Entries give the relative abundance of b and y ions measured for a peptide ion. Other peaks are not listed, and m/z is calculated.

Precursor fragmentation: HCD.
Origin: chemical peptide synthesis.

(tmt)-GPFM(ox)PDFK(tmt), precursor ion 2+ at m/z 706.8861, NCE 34
287.192	380	b1+
368.216	20	y4++
376.276	190	y1+
384.244	40	b2+
523.344	999	y2+
531.313	220	b3+
563.794	30	y7++
638.371	40	y3+
678.348	180	b4+
735.424	569	y4+
882.459	30	y5+
890.428	120	b6+
1037.496	20	b7+
1126.580	30	y7+

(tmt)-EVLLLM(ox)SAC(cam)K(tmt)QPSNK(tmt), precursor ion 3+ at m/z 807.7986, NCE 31
359.213	333	b1+
376.276	166	y1+
458.281	333	b2+
571.365	333	b3+
660.379	166	y7++
674.403	999	y4+
684.449	333	b4+
695.897	166	y8++
739.414	333	y9++
797.533	333	b5+
802.462	666	y5+
874.496	500	b11++
982.557	166	y13++
1032.092	166	y14++
1102.638	333	b8+

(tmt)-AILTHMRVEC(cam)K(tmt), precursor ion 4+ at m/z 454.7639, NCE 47
301.207	999	b1+
376.276	160	y1+
383.245	20	b5++
414.291	749	b2+
460.763	20	y5++
526.283	150	y6++
527.375	170	b3+
536.306	110	y2+
594.813	50	y7++
628.423	60	b4+
645.336	20	y8++
665.349	60	y3+
764.417	60	y4+

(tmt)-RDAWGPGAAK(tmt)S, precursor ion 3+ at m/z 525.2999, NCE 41
193.639	60	b1++
251.153	719	b2++
286.671	190	b3++
379.711	160	b4++
380.232	310	y6++
386.271	130	b1+
408.222	410	b5++
456.748	230	b6++
463.308	529	y2+
485.259	420	b7++
501.298	200	b2+
520.777	320	b8++
534.345	659	y3+
556.296	230	b9++
572.335	140	b3+
605.382	350	y4+
662.403	999	y5+
758.415	140	b4+
759.456	390	y6+
815.436	260	b5+
816.478	300	y7+
969.510	80	b7+

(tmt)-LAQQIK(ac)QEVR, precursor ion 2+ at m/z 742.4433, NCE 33
175.119	579	y1+
274.187	200	y2+
343.254	999	b1+
403.230	60	y3+
414.291	310	b2+
477.303	80	b6++
531.289	110	y4+
542.350	190	b3+
605.853	90	b8++
670.409	300	b4+
701.394	190	y5+
783.493	250	b5+
814.478	100	y6+
942.537	120	y7+
953.598	220	b6+
1070.595	160	y8+
1081.657	110	b7+
1141.632	460	y9+
1210.699	200	b8+

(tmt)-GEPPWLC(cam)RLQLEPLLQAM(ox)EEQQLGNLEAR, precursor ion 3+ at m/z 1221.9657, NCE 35
175.119	215	y1+
246.156	274	y2+
287.192	118	b1+
375.199	39	y3+
416.234	999	b2+
488.283	39	y4+
513.287	118	b3+
602.326	39	y5+
613.321	39	b8++
659.347	157	y6+
669.863	20	b9++
733.892	59	b10++
772.431	98	y7+
790.434	78	b11++
796.419	118	b5+
854.956	313	b12++
900.490	98	y8+
903.482	118	b13++
909.503	98	b6+
960.024	157	b14++
1016.566	137	b15++
1028.548	157	y9+
1069.534	59	b7+
1080.595	157	b16++
1116.114	78	b17++
1157.591	137	y10+
1189.632	59	b18++
1286.634	118	y11+
1708.904	39	b12+
1709.870	59	b27++

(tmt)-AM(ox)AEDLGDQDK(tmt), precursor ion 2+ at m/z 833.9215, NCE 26
301.207	187	b1+
376.276	999	y1+
448.243	62	b2+
491.303	62	y2+
619.361	812	y3+
648.322	125	b4+
763.349	624	b5+
791.410	187	y5+
876.433	125	b6+
904.494	687	y6+
1019.521	125	y7+
1048.482	500	b8+
1219.600	62	y9+
1291.567	437	b10+

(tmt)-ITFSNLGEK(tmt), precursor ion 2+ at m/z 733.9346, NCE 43
343.254	999	b1+
376.276	719	y1+
444.302	639	b2+
505.318	240	y2+
562.340	709	y3+
591.370	270	b3+
675.424	250	y4+
678.402	300	b4+
789.467	170	y5+
792.445	470	b5+
876.499	170	y6+
905.529	120	b6+
962.551	80	b7+
1023.567	100	y7+
1091.593	50	b8+
1124.615	130	y8+

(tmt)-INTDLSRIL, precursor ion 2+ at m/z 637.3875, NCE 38
132.102	43	y1+
245.186	114	y2+
343.254	342	b1+
401.287	43	y3+
457.297	128	b2+
488.319	143	y4+
515.298	742	b7++
558.345	171	b3+
571.840	86	b8++
601.403	814	y5+
673.372	999	b4+
716.430	57	y6+
786.456	200	b5+
817.478	57	y7+
873.488	100	b6+
931.521	214	y8+

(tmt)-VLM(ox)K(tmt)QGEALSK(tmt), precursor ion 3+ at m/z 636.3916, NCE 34
329.239	999	b1+
376.276	666	y1+
442.323	666	b2+
463.308	999	y2+
576.392	333	y3+
630.873	666	b7++
647.429	999	y4+
659.908	333	y8++
666.391	333	b8++
722.934	333	b9++
789.968	333	y10++
833.493	333	y6+